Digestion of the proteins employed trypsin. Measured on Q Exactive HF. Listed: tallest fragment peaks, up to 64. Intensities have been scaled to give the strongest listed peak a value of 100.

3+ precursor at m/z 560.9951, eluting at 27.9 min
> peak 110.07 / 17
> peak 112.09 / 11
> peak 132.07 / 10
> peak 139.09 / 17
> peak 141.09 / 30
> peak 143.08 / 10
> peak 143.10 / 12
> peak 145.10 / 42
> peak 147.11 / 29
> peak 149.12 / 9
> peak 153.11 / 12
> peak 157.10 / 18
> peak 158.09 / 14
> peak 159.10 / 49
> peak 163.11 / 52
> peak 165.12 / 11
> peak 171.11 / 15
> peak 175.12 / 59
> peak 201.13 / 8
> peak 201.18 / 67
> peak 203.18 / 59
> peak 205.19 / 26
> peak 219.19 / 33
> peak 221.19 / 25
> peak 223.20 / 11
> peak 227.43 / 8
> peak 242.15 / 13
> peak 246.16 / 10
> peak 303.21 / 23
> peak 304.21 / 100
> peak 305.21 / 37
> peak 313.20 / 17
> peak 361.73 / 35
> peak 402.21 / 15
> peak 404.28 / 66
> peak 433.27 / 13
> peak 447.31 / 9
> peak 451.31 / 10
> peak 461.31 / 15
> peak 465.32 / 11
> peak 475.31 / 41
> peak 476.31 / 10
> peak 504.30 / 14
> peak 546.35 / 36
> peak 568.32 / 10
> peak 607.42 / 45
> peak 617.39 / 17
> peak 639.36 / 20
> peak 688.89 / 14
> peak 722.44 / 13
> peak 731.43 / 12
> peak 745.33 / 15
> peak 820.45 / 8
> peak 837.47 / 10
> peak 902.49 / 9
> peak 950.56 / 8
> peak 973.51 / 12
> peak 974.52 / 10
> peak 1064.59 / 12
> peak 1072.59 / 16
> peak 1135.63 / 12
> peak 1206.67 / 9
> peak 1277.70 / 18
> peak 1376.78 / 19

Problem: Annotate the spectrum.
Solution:
immonium R-NH3	112.09
y1-NH3	158.09
y1	175.12
y2²⁺	304.21
whole tag	305.21
y3²⁺	361.73
b1	404.28
b2	475.31
b3	546.35
y7²⁺	568.32
y2	607.42
b4	617.39
y9²⁺	639.36
y3	722.44
b5	731.43
y4-NH3	820.45
y4	837.47
y5	950.56
y6	1064.59
y7	1135.63
y8	1206.67
y9	1277.70

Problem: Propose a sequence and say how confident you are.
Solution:
* [iTRAQ8plex]-VAAANIDDK[iTRAQ8plex]R (prob. 99%)

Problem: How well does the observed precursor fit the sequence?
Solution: The calculated m/z is 560.9999, so the error is -8.6 ppm.

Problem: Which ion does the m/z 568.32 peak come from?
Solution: The ion y7²⁺ gives the peak at m/z 568.32; it corresponds to the last 7 residues (ANIDDKR), charge 2+.